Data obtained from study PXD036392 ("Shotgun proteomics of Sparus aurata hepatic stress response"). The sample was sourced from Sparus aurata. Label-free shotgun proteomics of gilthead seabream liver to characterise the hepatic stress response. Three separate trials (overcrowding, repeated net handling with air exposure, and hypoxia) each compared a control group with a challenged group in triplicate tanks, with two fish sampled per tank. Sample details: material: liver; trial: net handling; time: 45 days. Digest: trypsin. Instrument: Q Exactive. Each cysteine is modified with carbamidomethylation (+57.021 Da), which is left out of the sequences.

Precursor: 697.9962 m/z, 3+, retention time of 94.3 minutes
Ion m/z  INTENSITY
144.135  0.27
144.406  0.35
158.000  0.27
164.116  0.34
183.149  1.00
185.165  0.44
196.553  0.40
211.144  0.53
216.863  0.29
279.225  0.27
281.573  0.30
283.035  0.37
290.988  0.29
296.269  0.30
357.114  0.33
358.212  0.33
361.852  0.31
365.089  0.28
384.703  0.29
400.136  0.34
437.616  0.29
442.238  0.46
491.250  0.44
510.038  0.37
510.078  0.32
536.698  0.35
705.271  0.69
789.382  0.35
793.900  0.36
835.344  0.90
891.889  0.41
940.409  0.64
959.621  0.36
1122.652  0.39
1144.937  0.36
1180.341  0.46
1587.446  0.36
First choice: VIPLFLPQCEECDRCR (0.90)
Modifications: only the fixed ones
Molecular formula: C88H142N26O27S3
Explained intensity: 26%
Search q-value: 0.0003
Source protein: Alcohol dehydrogenase 5-like (LOC115569221, A0A671YHK2)
Location: 125-140
Organism: Sparus aurata
Order taken from the database: V1-I2, F5-L6, P7-D13, R14-R16
Peak assignments:
835.34	y12++
705.27	y10++
940.41	y14++
491.25	y3+
185.17	a2+
891.89	y13++
358.21	internal PLF